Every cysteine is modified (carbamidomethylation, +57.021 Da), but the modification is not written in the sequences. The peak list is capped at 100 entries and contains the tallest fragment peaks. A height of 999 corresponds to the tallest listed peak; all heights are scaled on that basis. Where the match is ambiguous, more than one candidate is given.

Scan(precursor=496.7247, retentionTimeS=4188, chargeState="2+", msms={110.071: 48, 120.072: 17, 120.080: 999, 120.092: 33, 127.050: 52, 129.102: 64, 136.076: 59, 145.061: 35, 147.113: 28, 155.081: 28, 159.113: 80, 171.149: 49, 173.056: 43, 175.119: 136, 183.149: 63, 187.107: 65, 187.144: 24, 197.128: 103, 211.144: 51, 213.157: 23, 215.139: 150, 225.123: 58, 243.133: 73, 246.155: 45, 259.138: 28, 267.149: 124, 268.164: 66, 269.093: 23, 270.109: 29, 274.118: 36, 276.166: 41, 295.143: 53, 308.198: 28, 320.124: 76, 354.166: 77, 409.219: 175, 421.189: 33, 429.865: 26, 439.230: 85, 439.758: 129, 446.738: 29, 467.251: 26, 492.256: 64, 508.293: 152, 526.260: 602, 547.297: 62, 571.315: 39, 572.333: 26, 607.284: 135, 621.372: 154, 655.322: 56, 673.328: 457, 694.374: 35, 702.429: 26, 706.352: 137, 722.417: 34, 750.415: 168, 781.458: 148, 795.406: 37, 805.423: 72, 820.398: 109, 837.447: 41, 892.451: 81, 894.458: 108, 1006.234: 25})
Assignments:
120.08  immonium F
136.08  immonium Y
145.06  a2
173.06  b2
175.12  y1
259.14  y2-NH3
267.15  internal FF-CO
276.17  y2
295.14  internal FF
320.12  b3
439.23  y3
526.26  y4
655.32  y5-H2O
673.33  y5
820.40  y6
Call: GDFFSYTR
Assignment confidence: 99%
Next best: none
Mods: none
Theoretical neutral mass: 991.4399 Da
Share of listed intensity explained: 47%
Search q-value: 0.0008
Specificity: one end was not made by the enzyme

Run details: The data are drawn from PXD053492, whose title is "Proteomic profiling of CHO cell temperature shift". Species sampled: Cricetulus griseus. Cells were lysed in RIPA buffer with sonication, then digested with trypsin by semi-automated SP3. Peptides were separated by nano C18 reversed-phase LC with a 150 min gradient and analysed by Orbitrap DDA (top 20 HCD) in positive mode. Experimental condition: strain: CHO-K1 (monoclonal antibody producing); material: cells; medium: SFM-II; treatment: temperature shift to 31 °C. Digestion was done with trypsin. How were the spectra acquired? On Orbitrap Eclipse, using HCD.